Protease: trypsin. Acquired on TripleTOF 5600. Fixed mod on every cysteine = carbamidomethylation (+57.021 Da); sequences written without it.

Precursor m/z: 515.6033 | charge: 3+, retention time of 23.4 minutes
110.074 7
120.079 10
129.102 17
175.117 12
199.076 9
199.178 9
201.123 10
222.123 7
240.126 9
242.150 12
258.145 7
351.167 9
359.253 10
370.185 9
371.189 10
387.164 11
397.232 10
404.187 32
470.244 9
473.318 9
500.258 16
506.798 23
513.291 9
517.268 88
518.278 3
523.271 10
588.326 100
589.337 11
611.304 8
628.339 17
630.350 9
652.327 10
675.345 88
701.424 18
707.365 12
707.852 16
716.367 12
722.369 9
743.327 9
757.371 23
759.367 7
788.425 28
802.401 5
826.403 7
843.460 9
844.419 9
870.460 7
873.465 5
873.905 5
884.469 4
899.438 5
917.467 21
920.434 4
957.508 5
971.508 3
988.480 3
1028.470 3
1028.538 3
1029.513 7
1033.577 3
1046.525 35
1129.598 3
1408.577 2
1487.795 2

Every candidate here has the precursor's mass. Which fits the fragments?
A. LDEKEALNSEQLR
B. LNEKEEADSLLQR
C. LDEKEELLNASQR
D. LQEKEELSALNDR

LQEKEELSALNDR, option D. In terms of matched b and y ions, the counts are 2 for A, 2 for B, 2 for C and 15 for D.

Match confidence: 99%
Peak annotations:
517.268,y_4
675.345,y_6
1046.525,y_9
404.187,y_3
788.425,y_7
757.371,b_6
917.467,y_8
628.339,b_5
707.852,y_12-NH3++
716.367,y_12++
707.365,y_12-H2O++
242.150,b_2
175.117,y_1
387.164,y_3-NH3
371.189,b_3
652.327,y_11++
201.123,int(LS)
470.244,b_8-H2O++
370.185,b_6-H2O++
611.304,b_5-NH3
258.145,int(EK)
870.460,b_7
1028.538,b_9